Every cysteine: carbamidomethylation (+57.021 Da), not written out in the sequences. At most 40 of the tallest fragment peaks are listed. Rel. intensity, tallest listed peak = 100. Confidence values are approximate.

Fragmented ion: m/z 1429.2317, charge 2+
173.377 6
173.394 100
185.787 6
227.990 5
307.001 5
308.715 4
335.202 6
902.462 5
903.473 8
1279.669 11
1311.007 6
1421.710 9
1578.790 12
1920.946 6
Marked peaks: 1279.67 y12, 903.47 b8, 1578.79 b15
Peptide candidates: {"VTHTLHVDSFGLGVDPVTGMLYVTNGK": 0.60}

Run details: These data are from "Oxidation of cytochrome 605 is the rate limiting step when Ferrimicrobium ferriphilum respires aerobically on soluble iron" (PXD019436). This sample is of Ferrimicrobium acidiphilum DSM 19497 origin. Experimental condition: run type: fraction series; strain: DSM 19497; material: cells; fraction: basic reverse phase fraction 04. The peptides result from digestion with trypsin. How were the spectra acquired? On Orbitrap Fusion, using HCD.